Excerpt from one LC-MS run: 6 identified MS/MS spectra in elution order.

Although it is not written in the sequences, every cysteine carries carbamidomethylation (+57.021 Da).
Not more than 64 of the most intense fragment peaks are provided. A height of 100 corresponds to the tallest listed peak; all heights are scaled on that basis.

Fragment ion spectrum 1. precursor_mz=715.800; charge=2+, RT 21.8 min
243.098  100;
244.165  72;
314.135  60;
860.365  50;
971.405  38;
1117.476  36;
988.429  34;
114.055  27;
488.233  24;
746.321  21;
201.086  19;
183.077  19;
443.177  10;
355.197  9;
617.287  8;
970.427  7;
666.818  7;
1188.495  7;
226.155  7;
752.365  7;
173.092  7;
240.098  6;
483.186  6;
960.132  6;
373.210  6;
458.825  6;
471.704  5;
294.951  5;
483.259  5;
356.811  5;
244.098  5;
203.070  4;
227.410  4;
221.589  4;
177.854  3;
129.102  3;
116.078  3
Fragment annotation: 244.165 = y_2 +PK, 373.210 = y_3 +E, 488.233 = y_4 +D, 746.321 = y_6 +EE, 860.365 = y_7 +N, 988.429 = y_8 +Q, 1117.476 = y_9 +E, 1188.495 = y_10 +A, 114.055 = b_1 +(ac)-A, 243.098 = b_2 +E, 314.135 = b_3 +A, 443.177 = b_4 +E, 129.102 = y_1-H2O, 226.155 = y_2-H2O, 355.197 = y_3-H2O, 971.405 = y_8-NH3, 173.092 = internal-EA-CO, 183.077 = internal-EA-H2O, 201.086 = internal-EA
Putative peptide: (ac)-AEAEQNEEDEPK
Est. probability: 0.99

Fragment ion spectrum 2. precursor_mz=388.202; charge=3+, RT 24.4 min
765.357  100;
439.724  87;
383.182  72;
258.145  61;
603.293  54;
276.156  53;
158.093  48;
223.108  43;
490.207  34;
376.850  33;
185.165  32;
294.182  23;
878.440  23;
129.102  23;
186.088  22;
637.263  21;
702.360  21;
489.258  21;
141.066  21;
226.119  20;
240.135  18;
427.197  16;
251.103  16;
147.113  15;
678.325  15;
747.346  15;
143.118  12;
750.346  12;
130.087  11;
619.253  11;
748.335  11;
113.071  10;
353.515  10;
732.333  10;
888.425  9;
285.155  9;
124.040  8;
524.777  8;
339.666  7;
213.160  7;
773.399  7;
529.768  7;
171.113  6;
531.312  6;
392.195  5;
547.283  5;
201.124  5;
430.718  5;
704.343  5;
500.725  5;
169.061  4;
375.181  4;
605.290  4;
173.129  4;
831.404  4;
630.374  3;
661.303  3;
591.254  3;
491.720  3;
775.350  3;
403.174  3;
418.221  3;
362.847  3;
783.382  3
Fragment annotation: 147.113 = y_1 +K, 276.156 = y_2 +E, 547.283 = y_4 +RD, 678.325 = y_5 +M, 339.666 = y_5++, 765.357 = y_6 +S, 383.182 = y_6++, 878.440 = y_7 +I, 439.724 = y_7++, 489.258 = y_8++ +V, 524.777 = y_9++ +A, 186.088 = b_2 +NA, 285.155 = b_3 +V, 129.102 = y_1-H2O, 130.087 = y_1-NH3, 258.145 = y_2-H2O, 661.303 = y_5-NH3, 747.346 = y_6-H2O, 748.335 = y_6-NH3, 430.718 = y_7-H2O++, 169.061 = b_2-NH3, 158.093 = a_2, 143.118 = internal-AV-CO, 171.113 = internal-AV, 173.129 = internal-IS-CO, 185.165 = internal-VI-CO, 201.124 = internal-IS, 213.160 = internal-VI, 375.181 = internal-SMR, 403.174 = internal-MRD, 490.207 = internal-SMRD
Putative peptide: NAVISMRDEK
Est. probability: 0.99

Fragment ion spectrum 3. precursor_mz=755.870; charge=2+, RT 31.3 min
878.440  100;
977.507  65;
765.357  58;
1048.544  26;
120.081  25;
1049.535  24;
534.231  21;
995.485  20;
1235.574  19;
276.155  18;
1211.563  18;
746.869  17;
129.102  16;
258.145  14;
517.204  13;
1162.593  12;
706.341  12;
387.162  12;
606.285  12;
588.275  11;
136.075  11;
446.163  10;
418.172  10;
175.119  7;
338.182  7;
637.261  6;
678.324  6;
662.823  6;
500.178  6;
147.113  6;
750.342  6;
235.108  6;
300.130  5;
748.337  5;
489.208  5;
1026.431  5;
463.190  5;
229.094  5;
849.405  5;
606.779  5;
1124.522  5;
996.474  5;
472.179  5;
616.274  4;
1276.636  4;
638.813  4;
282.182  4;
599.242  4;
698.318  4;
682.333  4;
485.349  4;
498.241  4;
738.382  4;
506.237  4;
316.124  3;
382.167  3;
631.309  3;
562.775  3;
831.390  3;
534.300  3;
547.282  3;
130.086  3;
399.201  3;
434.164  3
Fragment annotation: 147.113 = y_1 +K, 276.155 = y_2 +E, 547.282 = y_4 +RD, 678.324 = y_5 +M, 765.357 = y_6 +S, 878.440 = y_7 +I, 977.507 = y_8 +V, 1048.544 = y_9 +A, 1162.593 = y_10 +N, 1276.636 = y_11 +N, 638.813 = y_11++, 682.333 = y_12++ +S, 235.108 = b_2 +FS, 463.190 = b_4 +NN, 534.231 = b_5 +A, 1235.574 = b_11, 129.102 = y_1-H2O, 130.086 = y_1-NH3, 258.145 = y_2-H2O, 446.163 = b_4-NH3, 517.204 = b_5-NH3, 616.274 = b_6-NH3, 506.237 = a_5, 746.869 = prec-H2O++, 229.094 = internal-NN, 300.130 = internal-NNA, 316.124 = internal-SNN, 387.162 = internal-SNNA, 399.201 = internal-NNAV, 120.081 = F immonium
Putative peptide: FSNNAVISMRDEK
Est. probability: 0.99

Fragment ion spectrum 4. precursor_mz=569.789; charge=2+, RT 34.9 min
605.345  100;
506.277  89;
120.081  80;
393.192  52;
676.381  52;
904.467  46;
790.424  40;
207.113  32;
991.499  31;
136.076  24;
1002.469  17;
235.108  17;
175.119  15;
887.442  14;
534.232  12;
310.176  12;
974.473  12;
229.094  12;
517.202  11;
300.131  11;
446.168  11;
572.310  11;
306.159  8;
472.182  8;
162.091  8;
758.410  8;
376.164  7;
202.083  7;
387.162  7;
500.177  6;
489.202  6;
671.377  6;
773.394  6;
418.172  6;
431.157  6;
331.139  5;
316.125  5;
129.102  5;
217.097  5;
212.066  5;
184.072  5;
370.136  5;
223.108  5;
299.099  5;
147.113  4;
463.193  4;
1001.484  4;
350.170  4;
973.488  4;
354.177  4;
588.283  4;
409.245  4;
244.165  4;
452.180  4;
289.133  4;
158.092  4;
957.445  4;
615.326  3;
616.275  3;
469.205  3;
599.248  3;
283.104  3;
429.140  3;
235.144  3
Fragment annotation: 175.119 = y_1 +R, 306.159 = y_2 +M, 393.192 = y_3 +S, 506.277 = y_4 +I, 605.345 = y_5 +V, 676.381 = y_6 +A, 790.424 = y_7 +N, 904.467 = y_8 +N, 991.499 = y_9 +S, 235.108 = b_2 +FS, 463.193 = b_4 +NN, 534.232 = b_5 +A, 158.092 = y_1-NH3, 289.133 = y_2-NH3, 376.164 = y_3-NH3, 773.394 = y_7-NH3, 887.442 = y_8-NH3, 973.488 = y_9-H2O, 974.473 = y_9-NH3, 217.097 = b_2-H2O, 331.139 = b_3-H2O, 446.168 = b_4-NH3, 517.202 = b_5-NH3, 616.275 = b_6-NH3, 207.113 = a_2, 184.072 = internal-SN-H2O, 202.083 = internal-SN, 229.094 = internal-NN, 300.131 = internal-NNA, 316.125 = internal-SNN, 387.162 = internal-SNNA, 120.081 = F immonium
Putative peptide: FSNNAVISMR
Est. probability: 0.99

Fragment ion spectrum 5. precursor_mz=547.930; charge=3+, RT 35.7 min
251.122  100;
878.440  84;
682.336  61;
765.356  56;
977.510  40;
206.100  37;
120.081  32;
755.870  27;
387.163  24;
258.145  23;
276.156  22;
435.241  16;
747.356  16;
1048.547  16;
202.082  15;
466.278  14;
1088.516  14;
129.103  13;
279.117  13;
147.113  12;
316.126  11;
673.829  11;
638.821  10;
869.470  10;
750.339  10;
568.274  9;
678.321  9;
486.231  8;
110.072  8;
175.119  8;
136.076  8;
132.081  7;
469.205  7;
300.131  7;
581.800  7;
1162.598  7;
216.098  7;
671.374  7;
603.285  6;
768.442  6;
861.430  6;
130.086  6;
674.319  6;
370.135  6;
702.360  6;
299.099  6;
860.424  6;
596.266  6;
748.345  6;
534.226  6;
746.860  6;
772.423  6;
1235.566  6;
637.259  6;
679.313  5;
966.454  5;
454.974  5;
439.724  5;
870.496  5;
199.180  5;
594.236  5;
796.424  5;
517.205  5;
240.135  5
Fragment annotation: 147.113 = y_1 +K, 276.156 = y_2 +E, 678.321 = y_5 +MRD, 765.356 = y_6 +S, 878.440 = y_7 +I, 439.724 = y_7++, 977.510 = y_8 +V, 1048.547 = y_9 +A, 1162.598 = y_10 +N, 581.800 = y_10++, 638.821 = y_11++ +N, 682.336 = y_12++ +S, 755.870 = y_13++ +F, 279.117 = b_2 +MF, 594.236 = b_5 +SNN, 748.345 = b_13++, 129.103 = y_1-H2O, 130.086 = y_1-NH3, 258.145 = y_2-H2O, 860.424 = y_7-H2O, 673.829 = y_12-NH3++, 746.860 = y_13-H2O++, 251.122 = a_2, 202.082 = internal-SN, 300.131 = internal-NNA, 316.126 = internal-SNN, 387.163 = internal-SNNA, 120.081 = F immonium, 861.430 = y_7-H2O M+1
Putative peptide: MFSNNAVISMRDEK
Est. probability: 0.99

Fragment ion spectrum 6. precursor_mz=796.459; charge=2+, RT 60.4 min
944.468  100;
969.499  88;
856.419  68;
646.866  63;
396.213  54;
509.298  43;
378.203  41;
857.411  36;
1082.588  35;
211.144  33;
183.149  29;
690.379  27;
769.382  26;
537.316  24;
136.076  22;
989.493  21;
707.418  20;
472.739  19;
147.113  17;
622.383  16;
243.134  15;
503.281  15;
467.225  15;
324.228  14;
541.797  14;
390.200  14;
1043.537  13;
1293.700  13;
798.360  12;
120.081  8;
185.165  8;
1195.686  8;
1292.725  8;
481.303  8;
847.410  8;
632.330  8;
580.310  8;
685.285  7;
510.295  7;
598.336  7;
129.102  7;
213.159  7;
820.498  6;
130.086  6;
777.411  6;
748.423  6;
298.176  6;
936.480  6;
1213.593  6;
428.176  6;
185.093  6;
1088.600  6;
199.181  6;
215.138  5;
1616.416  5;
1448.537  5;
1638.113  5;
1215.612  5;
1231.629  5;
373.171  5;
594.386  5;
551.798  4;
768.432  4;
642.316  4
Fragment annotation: 147.113 = y_1 +K, 390.200 = y_3 +NQ(deam), 503.281 = y_4 +I, 632.330 = y_5 +E, 769.382 = y_6 +H, 856.419 = y_7 +S, 969.499 = y_8 +I, 1082.588 = y_9 +I, 541.797 = y_9++, 1195.686 = y_10 +L, 598.336 = y_10++, 1292.725 = y_11 +P, 646.866 = y_11++, 690.379 = y_12++ +S, 213.159 = b_2 +LV, 129.102 = y_1-H2O, 130.086 = y_1-NH3, 373.171 = y_3-NH3, 185.165 = a_2, 298.176 = internal-SPL, 324.228 = internal-PLI, 467.225 = internal-ISHE
Putative peptide: LVSPLIISHEINQ(deam)K
Est. probability: 0.95

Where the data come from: Source organism: Homo sapiens. The fragments were produced by HCD.